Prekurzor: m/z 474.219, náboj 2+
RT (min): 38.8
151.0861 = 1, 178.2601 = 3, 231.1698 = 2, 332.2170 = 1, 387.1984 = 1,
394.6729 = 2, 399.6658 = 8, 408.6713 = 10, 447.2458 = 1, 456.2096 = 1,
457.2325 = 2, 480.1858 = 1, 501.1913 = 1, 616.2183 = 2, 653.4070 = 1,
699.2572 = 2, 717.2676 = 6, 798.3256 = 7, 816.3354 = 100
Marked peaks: 231.1698 = y2+ | 332.2170 = y3+ | 447.2458 = y4+ | 501.1913 = b5+ | 616.2183 = b6+ | 717.2676 = b7+ | 816.3354 = b8+ | 699.2572 = b7-H2O+ | 798.3256 = b8-H2O+
Interpretation: SPNSDDTVL (0.99)
Elemental formula: C38H62N10O18 | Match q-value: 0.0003 | Precursor neutral mass: 946.423 Da | Residues whose order the peaks leave open: S1-D5

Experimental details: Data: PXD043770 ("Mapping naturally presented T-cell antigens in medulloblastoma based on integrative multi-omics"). Source species: Homo sapiens. Sample conditions: material: brain tumor tissue; clinical group: medulloblastoma; extract: HLA class I immunoprecipitation (W6/32). Sample preparation did not include digestion with a protease. Run on Orbitrap Fusion Lumos, fragmented with CID.